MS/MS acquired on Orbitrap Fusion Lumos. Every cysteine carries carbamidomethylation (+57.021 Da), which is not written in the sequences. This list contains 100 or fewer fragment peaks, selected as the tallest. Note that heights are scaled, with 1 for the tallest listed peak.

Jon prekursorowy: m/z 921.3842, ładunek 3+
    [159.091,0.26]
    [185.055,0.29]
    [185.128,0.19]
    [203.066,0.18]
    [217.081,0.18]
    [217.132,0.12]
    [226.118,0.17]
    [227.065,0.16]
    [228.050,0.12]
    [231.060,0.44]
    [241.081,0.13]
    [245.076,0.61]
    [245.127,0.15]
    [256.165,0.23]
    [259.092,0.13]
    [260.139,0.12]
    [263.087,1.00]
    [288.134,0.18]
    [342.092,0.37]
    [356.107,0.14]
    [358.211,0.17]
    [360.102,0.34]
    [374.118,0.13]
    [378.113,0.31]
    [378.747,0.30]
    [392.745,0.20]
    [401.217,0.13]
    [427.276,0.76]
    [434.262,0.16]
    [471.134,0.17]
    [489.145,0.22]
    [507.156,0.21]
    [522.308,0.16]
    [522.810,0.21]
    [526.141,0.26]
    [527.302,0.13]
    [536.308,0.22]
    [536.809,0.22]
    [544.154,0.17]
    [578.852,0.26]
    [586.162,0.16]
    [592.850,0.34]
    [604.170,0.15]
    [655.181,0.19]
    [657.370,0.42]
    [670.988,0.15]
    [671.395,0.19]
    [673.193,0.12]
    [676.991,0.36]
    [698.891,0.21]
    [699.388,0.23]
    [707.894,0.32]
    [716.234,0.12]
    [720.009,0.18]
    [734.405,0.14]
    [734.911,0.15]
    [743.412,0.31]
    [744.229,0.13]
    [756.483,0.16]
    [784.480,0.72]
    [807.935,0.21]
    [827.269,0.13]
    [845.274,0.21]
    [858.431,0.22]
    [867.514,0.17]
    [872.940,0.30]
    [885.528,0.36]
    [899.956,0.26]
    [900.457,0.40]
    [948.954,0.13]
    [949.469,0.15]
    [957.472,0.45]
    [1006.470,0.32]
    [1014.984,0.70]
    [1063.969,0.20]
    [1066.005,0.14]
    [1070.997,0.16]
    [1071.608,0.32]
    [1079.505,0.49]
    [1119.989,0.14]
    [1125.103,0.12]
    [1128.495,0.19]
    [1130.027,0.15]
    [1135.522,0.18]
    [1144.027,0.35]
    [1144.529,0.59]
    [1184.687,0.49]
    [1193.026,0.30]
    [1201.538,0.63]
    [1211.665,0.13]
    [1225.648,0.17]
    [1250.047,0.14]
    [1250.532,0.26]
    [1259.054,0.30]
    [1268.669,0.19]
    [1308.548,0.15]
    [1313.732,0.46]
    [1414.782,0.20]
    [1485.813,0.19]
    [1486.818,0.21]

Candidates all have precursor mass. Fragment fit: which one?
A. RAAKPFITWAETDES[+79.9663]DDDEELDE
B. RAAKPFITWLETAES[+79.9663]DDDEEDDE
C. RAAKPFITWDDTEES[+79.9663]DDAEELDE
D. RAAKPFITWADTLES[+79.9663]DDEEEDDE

(B)

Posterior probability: 0.99
Peak labels:
| m/z | ion |
|---|---|
| 263.087 | y2 |
| 427.276 | b4 |
| 784.480 | b7 |
| 1014.984 | b18-H3PO4^2 |
| 1201.538 | b21-H3PO4^2 |
| 245.076 | y2-H2O |
| 1144.529 | b20-H3PO4^2+i |
| 1079.505 | b19-H3PO4^2 |
| 1184.687 | b10 |
| 1313.732 | b11 |
| 957.472 | b17-H3PO4^2 |
| 231.060 | int DD |
| 657.370 | b11^2 |
| 900.457 | b16-H3PO4^2+i |
| 885.528 | b8 |
| 1144.027 | b20-H3PO4^2 |
| 592.850 | b10^2 |
| 360.102 | y3-H2O |
| 1071.608 | b9 |
| 707.894 | b12^2 |
| 743.412 | b13^2 |
| 378.113 | y3 |
| 1259.054 | b22-H3PO4^2 |
| 899.956 | b16-H3PO4^2 |
| 1250.532 | b21^2 |
| 159.091 | immonium W |
| 699.388 | b12-NH3^2 |
| 536.809 | b9^2+i |
| 489.145 | y4-H2O |
| 536.308 | b9^2 |
| 807.935 | b14^2 |
| 698.891 | b12-H2O^2 |
| 1486.818 | b13+i |
| 507.156 | y4 |
| 1063.969 | b18^2 |
| 1414.782 | b12 |
| 392.745 | b7^2 |
| 671.395 | b6 |
| 1485.813 | b13 |
| 1128.495 | b19^2 |
| 288.134 | int TW |
| 203.066 | int DD-CO |
| 358.211 | int PFI |
| 867.514 | b8-H2O |
| 434.262 | b8-H2O^2 |
| 756.483 | a7 |
| 245.127 | int PF |
| 949.469 | b16^2+i |
| 734.911 | b13-H2O^2+i |
| 1119.989 | b19-NH3^2 |
| 356.107 | int DEE-H2O |
| 734.405 | b13-H2O^2 |
| 241.081 | int EE-H2O |
| 527.302 | b9-H2O^2 |
| 374.118 | int DEE |
| 259.092 | int EE |
| 401.217 | int ITW |
| 948.954 | b16^2 |
| 260.139 | int TW-CO |
| 217.132 | int PF-CO |